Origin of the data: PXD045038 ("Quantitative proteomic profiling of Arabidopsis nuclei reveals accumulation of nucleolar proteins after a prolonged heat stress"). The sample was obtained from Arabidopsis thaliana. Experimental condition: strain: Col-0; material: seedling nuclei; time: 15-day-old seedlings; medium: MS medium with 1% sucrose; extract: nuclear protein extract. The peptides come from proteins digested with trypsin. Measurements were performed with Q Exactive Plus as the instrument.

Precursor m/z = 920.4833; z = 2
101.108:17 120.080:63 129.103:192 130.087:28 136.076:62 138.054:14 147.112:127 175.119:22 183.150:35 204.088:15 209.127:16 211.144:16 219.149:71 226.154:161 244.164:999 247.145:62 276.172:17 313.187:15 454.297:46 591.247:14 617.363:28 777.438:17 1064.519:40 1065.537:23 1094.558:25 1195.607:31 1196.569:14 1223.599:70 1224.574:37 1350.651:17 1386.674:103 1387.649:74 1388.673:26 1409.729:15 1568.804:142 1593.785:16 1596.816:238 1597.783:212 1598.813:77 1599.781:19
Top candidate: VFTSSTSLRDEYPIPK
Conf.: strong
Other possibilities: none in contention
Theoretical neutral mass: 1838.9414 Da; Explained intensity: 78%; Backbone bonds with an ion: 6 of 15; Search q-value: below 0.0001
Annotation:
ion	m/z
K immonium	101.108
F immonium	120.080
y1-H2O	129.103
y1-NH3	130.087
Y immonium	136.076
y1	147.112
PI-CO internal	183.150
PI internal	211.144
a2	219.149
y2-H2O	226.154
y2	244.164
b2	247.145
y4	454.297
y5	617.363
b10	1094.558
b11	1223.599
b12	1386.674
a14	1568.804
y14	1593.785
b14	1596.816